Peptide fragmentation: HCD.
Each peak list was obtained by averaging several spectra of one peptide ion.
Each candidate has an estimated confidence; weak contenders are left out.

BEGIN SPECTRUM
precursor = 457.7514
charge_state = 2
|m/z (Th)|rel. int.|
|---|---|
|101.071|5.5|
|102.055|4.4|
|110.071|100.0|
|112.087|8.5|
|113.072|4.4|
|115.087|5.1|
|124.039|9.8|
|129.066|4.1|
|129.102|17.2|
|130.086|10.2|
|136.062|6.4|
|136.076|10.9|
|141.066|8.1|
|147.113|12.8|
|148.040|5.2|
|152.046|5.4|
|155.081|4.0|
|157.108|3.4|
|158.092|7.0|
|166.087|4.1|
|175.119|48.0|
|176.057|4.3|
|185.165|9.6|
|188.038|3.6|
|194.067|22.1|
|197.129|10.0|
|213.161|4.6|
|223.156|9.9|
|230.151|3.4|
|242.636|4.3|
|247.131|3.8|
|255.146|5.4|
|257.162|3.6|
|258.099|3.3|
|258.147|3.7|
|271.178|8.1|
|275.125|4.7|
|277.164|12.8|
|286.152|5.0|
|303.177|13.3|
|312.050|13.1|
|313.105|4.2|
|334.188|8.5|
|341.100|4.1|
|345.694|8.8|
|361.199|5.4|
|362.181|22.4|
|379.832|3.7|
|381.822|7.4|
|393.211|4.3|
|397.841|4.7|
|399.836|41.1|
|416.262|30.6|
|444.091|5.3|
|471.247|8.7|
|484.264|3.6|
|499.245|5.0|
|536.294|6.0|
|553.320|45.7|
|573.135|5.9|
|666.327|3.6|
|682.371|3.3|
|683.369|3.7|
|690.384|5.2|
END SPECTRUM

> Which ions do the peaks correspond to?
175.119 -> y1 +R; 303.177 -> y2 +Q; 416.262 -> y3 +L; 553.320 -> y4 +H; 277.164 -> y4^2; 690.384 -> y5 +H; 345.694 -> y5^2; 362.181 -> b3 +Q[Gln->pyro-Glu]IH; 499.245 -> b4 +H; 157.108 -> y1-H2O; 158.092 -> y1-NH3; 286.152 -> y2-NH3; 536.294 -> y4-NH3; 197.129 -> a2; 334.188 -> a3; 471.247 -> a4; 247.131 -> int. HH-CO; 275.125 -> int. HH; 101.071 -> imm Q; 110.071 -> imm H; 112.087 -> imm R-NH3

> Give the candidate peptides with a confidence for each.
- Q[Gln->pyro-Glu]IHHLQR | 0.99

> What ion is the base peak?
The peak at m/z 110.071 belongs to imm H, i.e. the immonium ion of histidine.

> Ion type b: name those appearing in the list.
b3 and b4.

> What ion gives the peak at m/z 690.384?
Ion: y5. m/z: 690.384. Corresponds to the last 5 residues (HHLQR), charge 1+.